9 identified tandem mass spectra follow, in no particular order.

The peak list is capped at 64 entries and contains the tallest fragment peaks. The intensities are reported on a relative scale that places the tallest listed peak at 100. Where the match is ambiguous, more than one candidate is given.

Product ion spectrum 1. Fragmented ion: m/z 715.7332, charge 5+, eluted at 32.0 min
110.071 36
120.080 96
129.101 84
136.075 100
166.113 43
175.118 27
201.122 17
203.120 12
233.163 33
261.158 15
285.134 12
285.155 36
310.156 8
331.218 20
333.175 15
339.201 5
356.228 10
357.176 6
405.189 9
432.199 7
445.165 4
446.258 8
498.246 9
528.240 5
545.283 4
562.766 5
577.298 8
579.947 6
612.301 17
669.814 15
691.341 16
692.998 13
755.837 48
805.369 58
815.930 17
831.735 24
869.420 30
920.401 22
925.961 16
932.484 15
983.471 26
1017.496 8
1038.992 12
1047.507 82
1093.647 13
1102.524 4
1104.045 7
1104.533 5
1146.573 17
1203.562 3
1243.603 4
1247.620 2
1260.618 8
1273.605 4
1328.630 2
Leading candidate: LFFHC(+57.02)SQYNGNLQDLKVGDDVEFEVSSDRR (confidence 99%)
Error: -8.0 ppm
Protein: Cold shock domain-containing protein E1 (CSDE1, O75534)
Order taken from the database: L1-F2, F3-H4, C5-Q7, Y8-N11, Q13-D14, K16-V17, G18-D19, F23-D28
Ion assignments: 136.075 (imm Y); 120.080 (imm F); 1047.507 (y18 2+); 755.837 (y13 2+); 166.113 (y2 2+); 110.071 (imm H); 285.155 (internal GNL); 233.163 (a2); 869.420 (y15 2+); 175.118 (y1); 920.401 (b7); 331.218 (y2); 612.301 (y10 2+); 925.961 (y16 2+); 261.158 (b2); 669.814 (y11 2+); 285.134 (internal FH); 1038.992 (y18-NH3 2+); 498.246 (y8 2+); 1104.045 (y19 2+); 432.199 (internal FFH); 357.176 (internal LQD); 579.947 (y15 3+); 562.766 (y9 2+); 545.283 (b4); 445.165 (internal FHC(+57.02))

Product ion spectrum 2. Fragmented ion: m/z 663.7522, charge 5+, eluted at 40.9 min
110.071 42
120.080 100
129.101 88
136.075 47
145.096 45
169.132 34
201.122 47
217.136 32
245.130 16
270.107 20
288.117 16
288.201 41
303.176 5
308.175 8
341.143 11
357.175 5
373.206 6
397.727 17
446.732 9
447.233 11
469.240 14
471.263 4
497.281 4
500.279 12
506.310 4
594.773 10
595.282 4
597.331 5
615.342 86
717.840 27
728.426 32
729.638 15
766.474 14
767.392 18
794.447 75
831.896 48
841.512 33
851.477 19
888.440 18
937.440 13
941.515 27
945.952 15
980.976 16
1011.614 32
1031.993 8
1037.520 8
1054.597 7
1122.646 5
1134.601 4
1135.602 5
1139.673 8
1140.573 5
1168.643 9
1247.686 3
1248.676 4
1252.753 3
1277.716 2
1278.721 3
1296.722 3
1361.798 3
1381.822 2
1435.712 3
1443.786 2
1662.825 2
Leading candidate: ATDIPVSHC(+57.02)LLHEDFVVELQGLLLPQDKK (confidence 90%)
Error: -4.0 ppm
Protein: Transcription termination factor 2 (TTF2, Q9UNY4)
Order taken from the database: A1-D3, I4-E18, G21-L22, P25-K29
Ion assignments: 120.080 (imm F); 129.101 (y1-H2O); 615.342 (y5); 145.096 (a2); 110.071 (imm H); 841.512 (y7); 728.426 (y6); 1011.614 (y9); 270.107 (b3-H2O); 288.117 (b3); 469.240 (internal PQDK); 500.279 (y4-H2O); 341.143 (internal PQD); 1031.993 (b18 2+); 308.175 (y5 2+); 1139.673 (y10); 373.206 (y3-NH3); 1122.646 (y10-NH3); 506.310 (y9 2+); 1252.753 (y11)

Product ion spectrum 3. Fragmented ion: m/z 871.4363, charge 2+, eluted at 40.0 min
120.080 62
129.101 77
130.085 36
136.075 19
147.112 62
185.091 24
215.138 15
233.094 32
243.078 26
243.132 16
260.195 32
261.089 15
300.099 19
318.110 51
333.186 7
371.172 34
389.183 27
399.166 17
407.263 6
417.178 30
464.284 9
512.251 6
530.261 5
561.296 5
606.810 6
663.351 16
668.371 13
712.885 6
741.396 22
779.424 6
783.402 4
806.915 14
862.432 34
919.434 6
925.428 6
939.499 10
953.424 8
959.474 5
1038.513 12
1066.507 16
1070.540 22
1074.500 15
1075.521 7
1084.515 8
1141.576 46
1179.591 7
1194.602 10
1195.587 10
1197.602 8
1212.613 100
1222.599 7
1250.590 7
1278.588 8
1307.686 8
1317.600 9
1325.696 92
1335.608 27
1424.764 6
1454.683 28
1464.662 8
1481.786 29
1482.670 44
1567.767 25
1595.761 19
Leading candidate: EMGVIAAMRDGFGFIK (confidence 99%)
Error: -6.4 ppm
Protein: Cold shock domain-containing protein E1 (CSDE1, O75534)
Order taken from the database: G11-F12
Ion assignments: 1212.613 (y11); 1325.696 (y12); 129.101 (y1-H2O); 120.080 (imm F); 147.112 (y1); 318.110 (b3); 1141.576 (y10); 1482.670 (b14); 130.085 (y1-NH3); 862.432 (p-H2O 2+); 233.094 (a2); 260.195 (y2); 417.178 (b4); 1481.786 (y14); 1454.683 (a14); 389.183 (a4); 1335.608 (b13); 243.078 (b2-H2O); 1567.767 (a15); 741.396 (y14 2+); 1070.540 (y9); 300.099 (b3-H2O); 1595.761 (b15); 399.166 (b4-H2O); 663.351 (y12 2+); 261.089 (b2); 1074.500 (b10); 806.915 (y15 2+); 668.371 (y6); 939.499 (y8); 1194.602 (y11-H2O); 1195.587 (y11-NH3); 464.284 (y4); 1317.600 (b13-H2O); 1307.686 (y12-H2O); 1278.588 (b12); 1464.662 (b14-H2O); 1250.590 (a12); 1424.764 (y13); 407.263 (y3); 606.810 (y11 2+); 512.251 (b5-H2O); 712.885 (y13 2+); 959.474 (b9); 530.261 (b5); 783.402 (y7)

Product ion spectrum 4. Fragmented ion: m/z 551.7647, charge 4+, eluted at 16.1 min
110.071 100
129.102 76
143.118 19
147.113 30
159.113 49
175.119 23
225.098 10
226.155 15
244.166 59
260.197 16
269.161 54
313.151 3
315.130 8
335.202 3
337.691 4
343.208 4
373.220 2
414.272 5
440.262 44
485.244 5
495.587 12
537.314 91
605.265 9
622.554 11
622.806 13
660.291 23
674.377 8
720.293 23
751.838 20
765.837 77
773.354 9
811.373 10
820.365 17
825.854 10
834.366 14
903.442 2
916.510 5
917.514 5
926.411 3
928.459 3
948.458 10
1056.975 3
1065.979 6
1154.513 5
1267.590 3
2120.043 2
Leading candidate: EFRGDDGRGGGTGGPNHPPAPR (confidence 90%)
Error: +1.3 ppm
Protein: Protein PRRC2A (PRRC2A, P48634)
Order taken from the database: E1-D5, G7-G14, P15-N16, A20-P21
Ion assignments: 110.071 (imm H); 537.314 (y5); 765.837 (b16 2+); 269.161 (y5 2+); 440.262 (y4); 175.119 (y1); 660.291 (b14 2+); 720.293 (b6); 834.366 (b17 2+); 495.587 (y16 3+); 825.854 (b17-NH3 2+); 605.265 (b5); 674.377 (y6); 343.208 (y3); 337.691 (y6 2+); 313.151 (internal TGGP)

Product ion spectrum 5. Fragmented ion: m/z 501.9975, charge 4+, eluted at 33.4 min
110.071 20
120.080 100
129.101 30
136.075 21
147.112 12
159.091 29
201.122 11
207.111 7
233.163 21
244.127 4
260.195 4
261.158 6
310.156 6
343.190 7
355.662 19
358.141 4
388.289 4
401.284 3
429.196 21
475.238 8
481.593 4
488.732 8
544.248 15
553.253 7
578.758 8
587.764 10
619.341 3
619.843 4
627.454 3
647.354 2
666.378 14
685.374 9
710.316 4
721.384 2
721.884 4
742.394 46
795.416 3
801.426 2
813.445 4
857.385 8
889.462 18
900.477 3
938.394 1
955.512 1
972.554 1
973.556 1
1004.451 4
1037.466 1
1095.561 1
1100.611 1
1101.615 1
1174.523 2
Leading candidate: HVDRSDFFTSFYDKLK (confidence 99%)
Error: -6.6 ppm
Protein: Poly(A) polymerase alpha (PAPOLA, P51003)
Order taken from the database: H1-D6, Y12-D13
Ion assignments: 120.080 (imm F); 129.101 (y1-H2O); 429.196 (b7 2+); 136.075 (imm Y); 110.071 (imm H); 355.662 (b6 2+); 544.248 (b9-H2O 2+); 666.378 (y5); 147.112 (y1); 587.764 (b10-H2O 2+); 857.385 (b7); 553.253 (b9 2+); 260.195 (y2); 244.127 (internal DK); 813.445 (y6); 388.289 (y3); 1004.451 (b8); 710.316 (b6); 900.477 (y7); 1174.523 (b10-H2O)

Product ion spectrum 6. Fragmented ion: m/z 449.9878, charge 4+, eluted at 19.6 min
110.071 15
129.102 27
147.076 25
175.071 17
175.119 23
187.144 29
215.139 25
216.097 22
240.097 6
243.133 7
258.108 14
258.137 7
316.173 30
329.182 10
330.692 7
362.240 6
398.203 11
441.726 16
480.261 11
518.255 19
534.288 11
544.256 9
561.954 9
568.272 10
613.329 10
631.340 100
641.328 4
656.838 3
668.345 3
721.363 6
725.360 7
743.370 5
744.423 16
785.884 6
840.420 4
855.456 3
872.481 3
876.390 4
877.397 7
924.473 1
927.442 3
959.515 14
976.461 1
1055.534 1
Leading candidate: LLEEEKKQMEHVQR (confidence 90%)
Error: -1.7 ppm
Protein: THO complex subunit 2 (THOC2, Q8NI27)
Order taken from the database: E5-K6, Q8-M9, E10-Q13
Ion assignments: 175.119 (y1); 110.071 (imm H); 561.954 (y13 3+); 785.884 (y12 2+); 721.363 (y11 2+); 668.345 (y5); 656.838 (y10 2+); 927.442 (y7); 1055.534 (y8)

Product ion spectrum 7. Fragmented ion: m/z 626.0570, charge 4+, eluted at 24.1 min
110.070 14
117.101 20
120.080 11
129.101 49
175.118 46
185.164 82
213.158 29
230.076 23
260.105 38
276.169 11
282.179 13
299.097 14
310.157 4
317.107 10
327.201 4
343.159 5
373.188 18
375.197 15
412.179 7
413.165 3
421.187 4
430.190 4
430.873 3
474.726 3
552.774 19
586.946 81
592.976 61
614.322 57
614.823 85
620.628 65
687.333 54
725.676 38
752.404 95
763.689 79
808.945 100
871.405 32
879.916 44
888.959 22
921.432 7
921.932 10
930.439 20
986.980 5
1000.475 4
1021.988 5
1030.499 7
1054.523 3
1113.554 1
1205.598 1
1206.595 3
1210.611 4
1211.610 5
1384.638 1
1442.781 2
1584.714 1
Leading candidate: VLNDSLTPEIEADRSGGRTDAER (confidence 99%)
Error: -6.6 ppm
Protein: Dachshund homolog 1 (DACH1, Q9UI36)
Order taken from the database: V1-L2, P8-E11, A12-D13, S15-D20, A21-E22
Ion assignments: 185.164 (a2); 586.946 (y16 3+); 763.689 (y21 3+); 620.628 (y17 3+); 687.333 (y19 3+); 175.118 (y1); 879.916 (y16 2+); 725.676 (y20 3+); 871.405 (y16-NH3 2+); 213.158 (b2); 230.076 (internal ND); 930.439 (y17 2+); 552.774 (y10 2+); 375.197 (y3); 299.097 (internal NDS-H2O); 921.932 (y17-NH3 2+); 317.107 (internal NDS); 1030.499 (y19 2+); 921.432 (y17-H2O 2+); 986.980 (y18 2+); 343.159 (internal LND); 1211.610 (b11); 1021.988 (y19-NH3 2+); 327.201 (b3); 430.190 (internal LNDS); 474.726 (y9 2+); 430.873 (y12 3+)

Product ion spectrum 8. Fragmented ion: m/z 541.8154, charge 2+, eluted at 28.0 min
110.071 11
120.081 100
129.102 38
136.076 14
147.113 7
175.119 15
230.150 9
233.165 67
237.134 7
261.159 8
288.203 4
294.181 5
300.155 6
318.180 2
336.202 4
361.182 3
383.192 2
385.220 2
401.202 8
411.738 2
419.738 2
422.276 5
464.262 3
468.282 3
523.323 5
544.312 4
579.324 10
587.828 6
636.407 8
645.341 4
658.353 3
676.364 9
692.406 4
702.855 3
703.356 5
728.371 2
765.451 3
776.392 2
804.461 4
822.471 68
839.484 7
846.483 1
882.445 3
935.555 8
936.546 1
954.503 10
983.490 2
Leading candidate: FIGELTKFK (confidence 99%)
Error: -0.9 ppm
Protein: Regulator of nonsense transcripts 2 (UPF2, Q9HAU5)
Order taken from the database: none
Ion assignments: 120.081 (imm F); 822.471 (y7); 233.165 (a2); 129.102 (y1-H2O); 230.150 (internal TK); 261.159 (b2); 636.407 (y5); 935.555 (y8); 401.202 (internal GELT); 147.113 (y1); 300.155 (internal IGE); 422.276 (y3); 523.323 (y4); 294.181 (y2); 804.461 (y7-H2O); 765.451 (y6); 468.282 (y8 2+); 318.180 (b3); 411.738 (y7 2+)

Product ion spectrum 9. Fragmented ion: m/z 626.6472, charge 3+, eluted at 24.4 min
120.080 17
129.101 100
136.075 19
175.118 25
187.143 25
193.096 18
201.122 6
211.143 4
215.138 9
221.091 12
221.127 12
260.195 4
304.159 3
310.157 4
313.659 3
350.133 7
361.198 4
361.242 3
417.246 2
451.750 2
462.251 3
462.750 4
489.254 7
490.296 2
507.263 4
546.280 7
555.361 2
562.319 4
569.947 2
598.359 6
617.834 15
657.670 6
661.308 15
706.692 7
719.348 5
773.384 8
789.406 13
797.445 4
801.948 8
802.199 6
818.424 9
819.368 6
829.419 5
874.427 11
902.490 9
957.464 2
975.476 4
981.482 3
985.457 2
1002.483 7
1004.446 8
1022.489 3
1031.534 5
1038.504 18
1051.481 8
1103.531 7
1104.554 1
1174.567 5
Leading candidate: GLKYNQATQTFHQWR (confidence 99%)
Error: -7.2 ppm
Protein: Protein enabled homolog (ENAH, Q8N8S7)
Order taken from the database: G1-L2, K3-Q6
Ion assignments: 175.118 (y1); 136.075 (imm Y); 120.080 (imm F); 874.427 (y6); 773.384 (y5); 489.254 (y3); 1002.483 (y7); 1103.531 (y8); 1174.567 (y9); 361.198 (y2); 313.659 (y4 2+); 569.947 (y13 3+); 985.457 (y7-NH3)

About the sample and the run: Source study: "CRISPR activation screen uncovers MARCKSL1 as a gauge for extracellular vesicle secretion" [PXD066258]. Biological source: Homo sapiens. Cleaved with trypsin. Dissociation method: HCD.